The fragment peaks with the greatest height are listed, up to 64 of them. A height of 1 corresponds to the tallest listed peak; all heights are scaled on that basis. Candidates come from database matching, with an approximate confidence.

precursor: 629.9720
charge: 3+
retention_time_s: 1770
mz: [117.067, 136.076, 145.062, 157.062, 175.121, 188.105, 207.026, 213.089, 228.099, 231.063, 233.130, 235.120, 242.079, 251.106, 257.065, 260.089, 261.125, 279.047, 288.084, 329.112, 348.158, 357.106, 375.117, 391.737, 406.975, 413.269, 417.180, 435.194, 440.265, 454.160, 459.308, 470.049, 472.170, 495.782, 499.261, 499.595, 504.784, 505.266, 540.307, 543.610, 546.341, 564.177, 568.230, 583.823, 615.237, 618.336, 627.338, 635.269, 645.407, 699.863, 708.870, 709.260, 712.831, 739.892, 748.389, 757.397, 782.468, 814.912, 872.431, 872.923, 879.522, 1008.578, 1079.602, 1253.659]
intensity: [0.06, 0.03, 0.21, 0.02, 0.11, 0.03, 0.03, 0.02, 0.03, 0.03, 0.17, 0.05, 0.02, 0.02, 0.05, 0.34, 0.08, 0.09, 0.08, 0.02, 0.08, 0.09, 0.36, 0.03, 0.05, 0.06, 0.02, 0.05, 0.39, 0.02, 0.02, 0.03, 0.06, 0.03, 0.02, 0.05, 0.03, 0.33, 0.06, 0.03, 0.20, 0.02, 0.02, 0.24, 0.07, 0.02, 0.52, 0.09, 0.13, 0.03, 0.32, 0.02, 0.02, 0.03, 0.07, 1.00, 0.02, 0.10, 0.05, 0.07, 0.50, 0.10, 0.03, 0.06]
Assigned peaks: [(175.121, "y1+"), (459.308, "y4+"), (546.341, "y5+"), (645.407, "y6+"), (782.468, "y7+"), (391.737, "y7++"), (879.522, "y8+"), (440.265, "y8++"), (504.784, "y9++"), (1079.602, "y10+"), (540.307, "y10++"), (583.823, "y11++"), (1253.659, "y12+"), (627.338, "y12++"), (708.870, "y13++"), (757.397, "y14++"), (814.912, "y15++"), (543.610, "y15+++"), (872.431, "y16++"), (145.062, "b2+"), (260.089, "b3+"), (375.117, "b4+"), (472.170, "b5+"), (495.782, "y9-H2O++"), (618.336, "y12-H2O++"), (699.863, "y13-H2O++"), (748.389, "y14-H2O++"), (242.079, "b3-H2O+"), (357.106, "b4-H2O+"), (454.160, "b5-H2O+"), (117.067, "a2+"), (213.089, "internal DP"), (231.063, "internal DD"), (233.130, "internal PY-CO"), (235.120, "internal PH"), (251.106, "internal YS"), (261.125, "internal PY"), (288.084, "internal GDD"), (348.158, "internal PYS"), (635.269, "internal PYSSAE"), (136.076, "Imm-Y")]
Ranked matches:
  SGDDPYSSAEPHVSGVKR	0.99
Modified residues: none; Chemical formula: C79H122N24O30; Calculated mass: 1886.8759 Da; Share of listed intensity explained: 83%; Protein's organism: Homo sapiens; Measured neutral mass: 1886.894 Da; Stretches of unproven order: S1-G2, G15-K17

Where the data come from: The analysed material came from Homo sapiens. Peptides were fragmented with HCD.